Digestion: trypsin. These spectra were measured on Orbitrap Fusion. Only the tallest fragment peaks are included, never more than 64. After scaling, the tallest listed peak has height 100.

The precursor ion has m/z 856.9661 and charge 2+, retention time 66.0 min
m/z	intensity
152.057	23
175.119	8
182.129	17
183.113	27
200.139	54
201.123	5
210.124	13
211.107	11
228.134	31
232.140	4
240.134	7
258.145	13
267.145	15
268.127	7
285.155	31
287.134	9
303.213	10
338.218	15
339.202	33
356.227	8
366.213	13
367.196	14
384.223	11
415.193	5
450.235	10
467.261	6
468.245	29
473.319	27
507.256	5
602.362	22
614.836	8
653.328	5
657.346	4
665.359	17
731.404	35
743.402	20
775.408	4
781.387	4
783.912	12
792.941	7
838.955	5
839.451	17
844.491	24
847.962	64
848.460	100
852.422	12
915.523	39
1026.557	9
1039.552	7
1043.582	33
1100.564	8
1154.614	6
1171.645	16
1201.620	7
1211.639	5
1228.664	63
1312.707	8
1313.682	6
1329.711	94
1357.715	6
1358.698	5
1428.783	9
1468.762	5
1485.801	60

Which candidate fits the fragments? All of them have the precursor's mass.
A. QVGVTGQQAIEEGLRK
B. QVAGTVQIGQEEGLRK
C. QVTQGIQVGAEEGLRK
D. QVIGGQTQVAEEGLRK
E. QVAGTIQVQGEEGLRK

QVGVTGQQAIEEGLRK, candidate A. Matched b and y fragment ions: 20 for A, 9 for B, 9 for C, 9 for D and 9 for E.

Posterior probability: 99%
Explained peaks:
- y2, 303.213
- y4, 473.319
- y5, 602.362
- y6, 731.404
- y7, 844.491
- y8, 915.523
- y9, 1043.582
- y10, 1171.645
- y11, 1228.664
- y11^2+, 614.836
- y12, 1329.711
- y12^2+, 665.359
- y13, 1428.783
- y14, 1485.801
- y14^2+, 743.402
- y15^2+, 792.941
- b2, 228.134
- b3, 285.155
- b4, 384.223
- b15^2+, 783.912
- y9-17, 1026.557
- y10-17, 1154.614
- y11-17, 1211.639
- y14-17, 1468.762
- b2-18, 210.124
- b2-17, 211.107
- b3-18, 267.145
- b3-17, 268.127
- b4-18, 366.213
- b4-17, 367.196
- b5-18, 467.261
- b5-17, 468.245
- b7-17, 653.328
- b8-17, 781.387
- b9-17, 852.422
- b15-17^2+, 775.408
- a2, 200.139
- a4, 356.227
- p-18^2+, 847.962
- p-17^2+, 848.460
- VT-18 internal, 183.113
- VT internal, 201.123
- GVT-18 internal, 240.134
- GVT internal, 258.145
- TGQ internal, 287.134
- TGQQ internal, 415.193